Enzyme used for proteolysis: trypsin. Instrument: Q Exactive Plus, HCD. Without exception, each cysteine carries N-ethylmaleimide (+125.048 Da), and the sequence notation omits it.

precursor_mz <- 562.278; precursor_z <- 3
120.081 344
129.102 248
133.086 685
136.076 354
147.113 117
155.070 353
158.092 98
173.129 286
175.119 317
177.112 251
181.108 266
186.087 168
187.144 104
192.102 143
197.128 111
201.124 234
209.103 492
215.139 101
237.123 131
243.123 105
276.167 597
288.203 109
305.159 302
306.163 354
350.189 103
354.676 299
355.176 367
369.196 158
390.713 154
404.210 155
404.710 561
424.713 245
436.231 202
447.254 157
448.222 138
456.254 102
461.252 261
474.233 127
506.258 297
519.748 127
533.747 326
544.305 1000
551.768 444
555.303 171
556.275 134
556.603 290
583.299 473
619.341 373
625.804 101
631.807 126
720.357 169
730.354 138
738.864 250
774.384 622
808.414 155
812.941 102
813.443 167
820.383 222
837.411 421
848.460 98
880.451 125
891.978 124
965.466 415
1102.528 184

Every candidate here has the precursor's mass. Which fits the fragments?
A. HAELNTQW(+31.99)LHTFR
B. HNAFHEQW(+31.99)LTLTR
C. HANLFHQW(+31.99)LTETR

(C)

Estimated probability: 0.90
Interpreted peaks: imm F at 120.081; y1-NH3 at 158.092; y1 at 175.119; a2 at 181.108; AN internal at 186.087; LT-CO internal at 187.144; LT-H2O internal at 197.128; b2 at 209.103; LT internal at 215.139; y2 at 276.167; b7 2+ at 424.713; b4 at 436.231; y7-H2O 2+ at 474.233; y4 at 506.258; b8 2+ at 533.747; y8 2+ at 551.768; a5 at 555.303; precursor-H2O 3+ at 556.275; precursor-NH3 3+ at 556.603; b5 at 583.299; y5 at 619.341; b10-H2O 2+ at 631.807; b6 at 720.357; y11-NH3 2+ at 730.354; y11 2+ at 738.864; y12 2+ at 774.384; y6-NH3 at 820.383; y6 at 837.411; y7 at 965.466; y8 at 1102.528